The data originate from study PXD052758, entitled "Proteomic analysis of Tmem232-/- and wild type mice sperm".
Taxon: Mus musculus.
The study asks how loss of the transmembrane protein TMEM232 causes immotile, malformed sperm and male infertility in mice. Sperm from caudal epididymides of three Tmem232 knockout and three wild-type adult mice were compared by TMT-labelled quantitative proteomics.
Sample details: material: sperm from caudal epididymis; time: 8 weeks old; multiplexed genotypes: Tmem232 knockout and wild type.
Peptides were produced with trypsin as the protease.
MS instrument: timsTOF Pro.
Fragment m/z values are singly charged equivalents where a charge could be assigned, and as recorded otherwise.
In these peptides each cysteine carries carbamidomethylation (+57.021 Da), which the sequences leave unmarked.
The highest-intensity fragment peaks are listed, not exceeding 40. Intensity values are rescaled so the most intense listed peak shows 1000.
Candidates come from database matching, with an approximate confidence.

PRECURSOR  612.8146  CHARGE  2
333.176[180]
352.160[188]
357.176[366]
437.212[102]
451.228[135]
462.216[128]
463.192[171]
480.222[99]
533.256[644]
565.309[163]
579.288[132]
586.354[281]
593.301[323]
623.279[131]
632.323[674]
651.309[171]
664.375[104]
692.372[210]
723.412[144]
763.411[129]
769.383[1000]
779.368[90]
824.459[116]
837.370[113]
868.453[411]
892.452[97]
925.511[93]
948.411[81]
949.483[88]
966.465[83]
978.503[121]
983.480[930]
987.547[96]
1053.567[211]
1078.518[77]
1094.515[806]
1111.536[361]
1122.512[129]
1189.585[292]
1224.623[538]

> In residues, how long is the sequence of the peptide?
It contains 11 residues.

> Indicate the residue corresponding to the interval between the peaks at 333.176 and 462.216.
Measured gap 129.040 versus residue mass 129.043: a match to glutamate (E).

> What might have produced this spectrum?
LQDVHVAEGEK [confident]

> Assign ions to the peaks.
ion	m/z
y3	333.176
y4	462.216
y5	533.256
y6	632.323
y7	769.383
y8	868.453
y9	983.480
y10	1111.536
b3	357.176
b5	593.301
b6	692.372
b7	763.411
b8	892.452
b10	1078.518
y10-NH3	1094.515
a5	565.309
a6	664.375
precursor	1224.623
int DVH	352.160
int HVAE	437.212
int DVHV	451.228
int QDVH	480.222

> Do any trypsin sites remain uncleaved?
No, none.

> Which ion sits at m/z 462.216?
m/z 462.216 represents y4, namely the last 4 residues (EGEK), charge 1+.